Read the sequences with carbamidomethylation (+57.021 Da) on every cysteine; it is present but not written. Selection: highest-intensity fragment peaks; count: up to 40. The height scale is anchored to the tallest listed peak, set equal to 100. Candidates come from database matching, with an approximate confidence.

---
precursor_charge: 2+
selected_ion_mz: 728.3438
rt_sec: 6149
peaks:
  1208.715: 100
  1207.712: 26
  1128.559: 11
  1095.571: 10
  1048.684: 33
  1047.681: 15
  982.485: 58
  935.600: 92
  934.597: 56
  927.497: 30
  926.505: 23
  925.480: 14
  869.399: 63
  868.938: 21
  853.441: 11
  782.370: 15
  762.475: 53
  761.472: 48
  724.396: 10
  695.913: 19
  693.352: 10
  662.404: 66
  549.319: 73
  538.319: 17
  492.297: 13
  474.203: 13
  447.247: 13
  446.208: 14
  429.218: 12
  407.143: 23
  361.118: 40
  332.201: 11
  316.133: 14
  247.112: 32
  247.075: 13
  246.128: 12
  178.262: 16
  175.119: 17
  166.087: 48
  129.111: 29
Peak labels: 869.40 is y8 | 982.49 is y9 | 361.12 is b3 | 782.37 is y7 | 446.21 is a4 | 247.08 is b2 | 474.20 is b4 | 1095.57 is y10
Top candidate: MDNLLSANYTDAK
Est. probability: 90%
Runners-up: none found
Elemental formula: C61H98N16O23S | Share of listed intensity explained: 19% | Species: Rhizobium etli

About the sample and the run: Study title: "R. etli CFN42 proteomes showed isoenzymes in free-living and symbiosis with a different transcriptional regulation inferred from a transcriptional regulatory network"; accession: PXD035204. Sample: Rhizobium etli CFN 42. Comparative proteomics of Rhizobium etli CFN42 grown free-living for 6 h in ammonium-succinate minimal medium versus bacteroids isolated from Phaseolus vulgaris nodules at 18 days post-inoculation. Protein profiles were used to identify condition-specific isoenzymes and to infer transcriptional regulatory networks for each state. The sample: strain: CFN42; material: free-living cells; setting: free-living culture; time: 6 h growth; medium: minimal medium with ammonium chloride and succinate. The peptides result from digestion with trypsin. Precursors were fragmented using HCD; instrument: LTQ.